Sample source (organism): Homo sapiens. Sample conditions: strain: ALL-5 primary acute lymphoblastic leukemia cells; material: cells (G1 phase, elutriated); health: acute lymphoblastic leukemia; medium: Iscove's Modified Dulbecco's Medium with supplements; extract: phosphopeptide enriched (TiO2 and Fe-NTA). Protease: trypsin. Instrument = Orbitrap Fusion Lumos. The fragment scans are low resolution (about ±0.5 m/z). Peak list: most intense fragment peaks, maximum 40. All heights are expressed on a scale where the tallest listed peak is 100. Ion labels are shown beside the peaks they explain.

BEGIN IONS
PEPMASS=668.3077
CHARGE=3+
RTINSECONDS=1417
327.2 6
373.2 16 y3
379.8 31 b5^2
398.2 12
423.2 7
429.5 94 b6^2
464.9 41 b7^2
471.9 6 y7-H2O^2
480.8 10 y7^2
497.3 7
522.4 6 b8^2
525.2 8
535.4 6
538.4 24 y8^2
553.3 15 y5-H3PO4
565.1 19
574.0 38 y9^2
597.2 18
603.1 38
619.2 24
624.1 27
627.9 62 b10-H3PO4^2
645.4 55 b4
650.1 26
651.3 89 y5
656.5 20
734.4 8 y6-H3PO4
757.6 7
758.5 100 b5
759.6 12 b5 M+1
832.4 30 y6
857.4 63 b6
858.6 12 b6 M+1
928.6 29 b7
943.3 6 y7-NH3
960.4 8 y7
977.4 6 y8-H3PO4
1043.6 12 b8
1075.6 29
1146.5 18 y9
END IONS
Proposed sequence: [+229.1629]-NDSVIVADQT[+79.9663]PT[+79.9663]PTR
How sure: fairly confident, 95%
Modifications: a TMT 6/10/11-plex tag on the N-terminus, phosphorylation on T10 and phosphorylation on T12; Matched intensity: 76%; Stretches of unproven order: N1-V4, P11-T12, P13-R15